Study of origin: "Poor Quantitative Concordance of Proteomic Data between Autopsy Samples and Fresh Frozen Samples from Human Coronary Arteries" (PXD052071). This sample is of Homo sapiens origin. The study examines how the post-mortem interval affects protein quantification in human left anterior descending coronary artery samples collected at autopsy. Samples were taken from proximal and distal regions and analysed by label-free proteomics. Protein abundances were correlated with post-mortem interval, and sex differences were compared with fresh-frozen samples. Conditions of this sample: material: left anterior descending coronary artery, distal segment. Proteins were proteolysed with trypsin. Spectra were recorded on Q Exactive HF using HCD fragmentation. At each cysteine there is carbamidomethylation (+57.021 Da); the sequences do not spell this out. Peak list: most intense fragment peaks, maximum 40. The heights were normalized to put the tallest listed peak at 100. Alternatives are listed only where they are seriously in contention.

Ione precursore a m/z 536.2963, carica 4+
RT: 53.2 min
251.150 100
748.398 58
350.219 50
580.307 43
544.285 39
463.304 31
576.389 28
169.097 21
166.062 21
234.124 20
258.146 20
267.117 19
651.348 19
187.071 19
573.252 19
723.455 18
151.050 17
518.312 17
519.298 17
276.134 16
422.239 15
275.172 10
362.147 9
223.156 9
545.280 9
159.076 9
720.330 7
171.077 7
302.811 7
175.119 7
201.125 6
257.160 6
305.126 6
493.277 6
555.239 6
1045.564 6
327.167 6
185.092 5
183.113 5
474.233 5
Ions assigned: 275.172 y2 | 422.239 y3 | 493.277 y4 | 580.307 y5 | 651.348 y6 | 748.398 y7 | 251.150 b2 | 350.219 b3 | 463.304 b4 | 576.389 b5 | 723.455 b6 | 257.160 y2-H2O | 258.146 y2-NH3 | 223.156 a2 | 159.076 internal AS | 169.097 internal PA | 187.071 internal EG | 276.134 internal FQ | 327.167 internal PASA | 474.233 internal PASAF
Possible peptides:
- LHVLLFKEEGEVPASAFQK: high
PTMs: none
Molecular formula: C100H156N24O28
Calculated mass: 2141.1521 Da
Precursor error: +1.9 ppm
Matched intensity: 66%
Measured neutral mass: 2141.156 Da